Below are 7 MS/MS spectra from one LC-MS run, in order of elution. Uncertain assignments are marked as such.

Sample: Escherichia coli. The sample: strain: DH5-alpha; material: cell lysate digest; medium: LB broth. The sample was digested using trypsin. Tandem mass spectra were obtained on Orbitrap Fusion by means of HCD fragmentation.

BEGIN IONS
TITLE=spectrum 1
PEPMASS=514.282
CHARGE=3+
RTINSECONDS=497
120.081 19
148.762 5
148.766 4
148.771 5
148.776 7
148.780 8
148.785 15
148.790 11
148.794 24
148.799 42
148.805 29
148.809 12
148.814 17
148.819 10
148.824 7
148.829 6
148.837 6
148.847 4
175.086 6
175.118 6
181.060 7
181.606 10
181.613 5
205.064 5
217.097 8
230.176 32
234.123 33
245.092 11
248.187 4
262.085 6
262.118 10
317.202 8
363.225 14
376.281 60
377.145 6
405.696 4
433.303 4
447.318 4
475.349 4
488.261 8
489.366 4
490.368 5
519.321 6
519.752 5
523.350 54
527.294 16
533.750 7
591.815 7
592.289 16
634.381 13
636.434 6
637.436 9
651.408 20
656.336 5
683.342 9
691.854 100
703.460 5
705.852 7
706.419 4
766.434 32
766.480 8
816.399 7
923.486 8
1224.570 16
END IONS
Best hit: no reliable match
Neutral mass: 1539.824 Da

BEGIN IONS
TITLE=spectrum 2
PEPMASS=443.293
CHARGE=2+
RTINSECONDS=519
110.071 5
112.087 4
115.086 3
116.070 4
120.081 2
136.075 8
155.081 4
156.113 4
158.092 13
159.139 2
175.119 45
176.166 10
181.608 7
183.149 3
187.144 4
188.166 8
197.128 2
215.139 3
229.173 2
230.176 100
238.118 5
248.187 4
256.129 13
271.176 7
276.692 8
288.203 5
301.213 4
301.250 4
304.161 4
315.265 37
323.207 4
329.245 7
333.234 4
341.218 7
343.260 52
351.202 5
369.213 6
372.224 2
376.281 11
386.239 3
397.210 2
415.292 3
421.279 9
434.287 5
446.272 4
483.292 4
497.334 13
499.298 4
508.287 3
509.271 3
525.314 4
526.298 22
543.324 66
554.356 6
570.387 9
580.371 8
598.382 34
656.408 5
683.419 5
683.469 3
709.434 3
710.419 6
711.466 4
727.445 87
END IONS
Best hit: not identified
Neutral mass: 884.571 Da

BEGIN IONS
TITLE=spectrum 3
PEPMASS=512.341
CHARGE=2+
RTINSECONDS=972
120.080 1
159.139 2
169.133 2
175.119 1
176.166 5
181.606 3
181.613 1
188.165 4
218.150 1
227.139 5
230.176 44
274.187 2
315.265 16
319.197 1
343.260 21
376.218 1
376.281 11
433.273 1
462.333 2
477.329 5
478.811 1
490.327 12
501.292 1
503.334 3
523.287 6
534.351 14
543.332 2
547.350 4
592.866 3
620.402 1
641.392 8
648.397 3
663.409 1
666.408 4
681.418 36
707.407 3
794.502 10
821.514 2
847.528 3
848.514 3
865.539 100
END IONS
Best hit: no reliable match
Neutral mass: 1022.667 Da

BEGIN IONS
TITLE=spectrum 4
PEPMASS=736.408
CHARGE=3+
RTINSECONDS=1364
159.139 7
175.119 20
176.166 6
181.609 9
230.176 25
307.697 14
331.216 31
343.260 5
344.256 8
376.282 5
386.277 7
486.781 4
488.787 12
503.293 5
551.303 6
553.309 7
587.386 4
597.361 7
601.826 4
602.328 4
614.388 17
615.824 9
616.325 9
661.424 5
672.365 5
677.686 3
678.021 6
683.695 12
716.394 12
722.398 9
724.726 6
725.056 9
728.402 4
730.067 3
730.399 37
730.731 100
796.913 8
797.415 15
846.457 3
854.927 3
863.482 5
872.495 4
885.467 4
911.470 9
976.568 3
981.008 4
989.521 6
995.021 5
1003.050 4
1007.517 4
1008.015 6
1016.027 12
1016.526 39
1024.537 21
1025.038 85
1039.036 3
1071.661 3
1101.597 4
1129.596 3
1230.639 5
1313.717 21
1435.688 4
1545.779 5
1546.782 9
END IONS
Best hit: [TMT6plex]-RLDMLNEELSDK[TMT6plex]ER picked at isotope +1
Conf.: 0.90
Other possibilities: none found
Mods: a TMT 6/10/11-plex tag on the N-terminus and a TMT 6/10/11-plex tag on K12
Formula: C87[13C]8H162N24[15N]2O31S
Intensity explained: 48%
Neutral mass: 2206.202 Da (M+1 peak)
Ions assigned: 175.119 [y(1)], 661.424 [y(3)], 331.216 [y(3)^2+], 863.482 [y(5)], 976.568 [y(6)], 488.787 [y(6)^2+], 553.309 [y(7)^2+], 796.913 [y(11)^2+], 386.277 [b(1)], 614.388 [b(3)], 307.697 [b(3)^2+], 486.781 [b(6)^2+], 1101.597 [b(7)], 551.303 [b(7)^2+], 1230.639 [b(8)], 615.824 [b(8)^2+], 672.365 [b(9)^2+], 1545.779 [b(11)], 846.457 [y(5)-17], 597.361 [b(3)-17], 728.402 [b(4)-17], 730.067 [p-18^3+], 730.399 [p-17^3+], 616.325 [b(8)^2+ isotope], 730.731 [p-17^3+ isotope], 797.415 [y(11)^2+ isotope], 1546.782 [b(11) isotope]

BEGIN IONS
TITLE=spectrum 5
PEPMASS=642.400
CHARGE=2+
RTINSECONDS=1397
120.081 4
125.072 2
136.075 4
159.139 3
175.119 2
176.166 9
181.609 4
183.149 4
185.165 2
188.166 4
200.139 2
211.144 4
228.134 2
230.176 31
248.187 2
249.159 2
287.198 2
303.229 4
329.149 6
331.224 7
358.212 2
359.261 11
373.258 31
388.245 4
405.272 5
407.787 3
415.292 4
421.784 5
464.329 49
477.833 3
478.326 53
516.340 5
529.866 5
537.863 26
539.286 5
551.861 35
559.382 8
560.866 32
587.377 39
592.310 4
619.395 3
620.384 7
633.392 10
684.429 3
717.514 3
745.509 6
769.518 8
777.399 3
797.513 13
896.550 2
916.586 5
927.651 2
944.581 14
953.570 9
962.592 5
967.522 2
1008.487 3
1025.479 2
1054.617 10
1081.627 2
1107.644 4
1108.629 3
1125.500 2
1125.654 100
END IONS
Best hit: no reliable match
Neutral mass: 1282.785 Da

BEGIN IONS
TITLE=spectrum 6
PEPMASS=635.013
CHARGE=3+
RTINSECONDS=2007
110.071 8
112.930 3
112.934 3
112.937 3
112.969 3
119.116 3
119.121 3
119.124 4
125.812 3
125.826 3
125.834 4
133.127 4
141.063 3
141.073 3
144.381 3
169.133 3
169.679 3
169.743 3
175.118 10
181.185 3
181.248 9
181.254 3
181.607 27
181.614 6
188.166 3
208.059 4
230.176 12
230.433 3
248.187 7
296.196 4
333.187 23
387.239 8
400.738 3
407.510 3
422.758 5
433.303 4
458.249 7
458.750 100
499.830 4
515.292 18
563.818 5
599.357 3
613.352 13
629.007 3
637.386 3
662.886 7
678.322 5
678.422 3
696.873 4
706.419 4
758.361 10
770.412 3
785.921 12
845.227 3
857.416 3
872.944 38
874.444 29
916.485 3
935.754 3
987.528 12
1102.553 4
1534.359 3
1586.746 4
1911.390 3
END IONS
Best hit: unassigned
Neutral mass: 1902.017 Da

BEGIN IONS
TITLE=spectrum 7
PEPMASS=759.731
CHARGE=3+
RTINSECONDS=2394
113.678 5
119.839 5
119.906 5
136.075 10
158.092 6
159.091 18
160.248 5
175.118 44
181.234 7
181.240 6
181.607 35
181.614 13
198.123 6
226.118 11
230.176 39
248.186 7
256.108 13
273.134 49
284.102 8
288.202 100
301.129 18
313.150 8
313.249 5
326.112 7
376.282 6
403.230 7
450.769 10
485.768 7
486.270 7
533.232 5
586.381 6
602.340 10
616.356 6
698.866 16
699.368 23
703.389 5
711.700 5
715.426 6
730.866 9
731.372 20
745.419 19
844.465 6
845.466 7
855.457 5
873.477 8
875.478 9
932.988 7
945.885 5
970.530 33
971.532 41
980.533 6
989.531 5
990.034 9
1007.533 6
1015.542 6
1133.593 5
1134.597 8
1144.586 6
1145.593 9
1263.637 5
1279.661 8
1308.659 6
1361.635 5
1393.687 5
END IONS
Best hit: [TMT6plex]-SNHYGMIIMRDRAQSLR
Conf.: 0.55
Other possibilities: other, probability 0.45
Neutral mass: 2276.171 Da
Ions assigned: 175.118 [y(1)], 288.202 [y(2)], 845.466 [y(7)], 745.419 [y(12)^2+], 855.457 [y(14)^2+], 731.372 [b(4)], 1145.593 [b(8)], 158.092 [y(1)-17], 486.270 [y(4)-17], 136.075 [imm(Y)]